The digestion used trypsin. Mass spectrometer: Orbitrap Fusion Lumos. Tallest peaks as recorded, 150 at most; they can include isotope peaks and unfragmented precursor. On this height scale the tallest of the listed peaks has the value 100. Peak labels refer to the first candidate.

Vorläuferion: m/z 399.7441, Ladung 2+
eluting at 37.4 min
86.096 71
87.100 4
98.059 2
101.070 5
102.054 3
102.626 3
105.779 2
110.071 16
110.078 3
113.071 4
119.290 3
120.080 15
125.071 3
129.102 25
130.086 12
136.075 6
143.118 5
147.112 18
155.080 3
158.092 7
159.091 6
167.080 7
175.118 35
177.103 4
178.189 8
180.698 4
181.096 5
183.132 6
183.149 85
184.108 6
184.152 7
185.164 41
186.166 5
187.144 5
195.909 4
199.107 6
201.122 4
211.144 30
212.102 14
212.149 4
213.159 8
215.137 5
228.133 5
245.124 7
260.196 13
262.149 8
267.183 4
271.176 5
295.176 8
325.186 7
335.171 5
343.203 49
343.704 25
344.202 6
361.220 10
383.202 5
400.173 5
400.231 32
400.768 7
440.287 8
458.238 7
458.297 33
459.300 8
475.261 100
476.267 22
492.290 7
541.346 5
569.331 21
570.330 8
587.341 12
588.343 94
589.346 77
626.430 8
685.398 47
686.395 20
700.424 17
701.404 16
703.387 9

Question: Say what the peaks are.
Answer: [(86.096, "immonium L/I"), (87.100, "immonium L/I isotope"), (158.092, "y1-NH3"), (175.118, "y1"), (183.149, "a2"), (184.152, "a2 isotope"), (211.144, "b2"), (212.149, "b2 isotope"), (228.133, "int LN"), (245.124, "y2-NH3"), (262.149, "y2"), (325.186, "int PLN"), (343.203, "y6++"), (343.704, "y6++ isotope"), (344.202, "y6++ 2nd isotope"), (361.220, "y3"), (458.238, "y4-NH3"), (475.261, "y4"), (476.267, "y4 isotope"), (588.343, "y5"), (685.398, "y6"), (686.395, "y6 isotope")]

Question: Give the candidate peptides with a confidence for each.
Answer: LPLNVSR
Match confidence: confident, 99%

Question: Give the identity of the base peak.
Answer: m/z 475.261 is assigned as y4, that is, the last 4 residues (NVSR), charge 1+.

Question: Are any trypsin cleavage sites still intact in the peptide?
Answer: No.

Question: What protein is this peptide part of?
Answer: Endoplasmin (HSP90B1, P14625), residues 442 to 448.

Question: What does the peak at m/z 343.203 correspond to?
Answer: m/z 343.203: y6++, the last 6 residues (PLNVSR), charge 2+.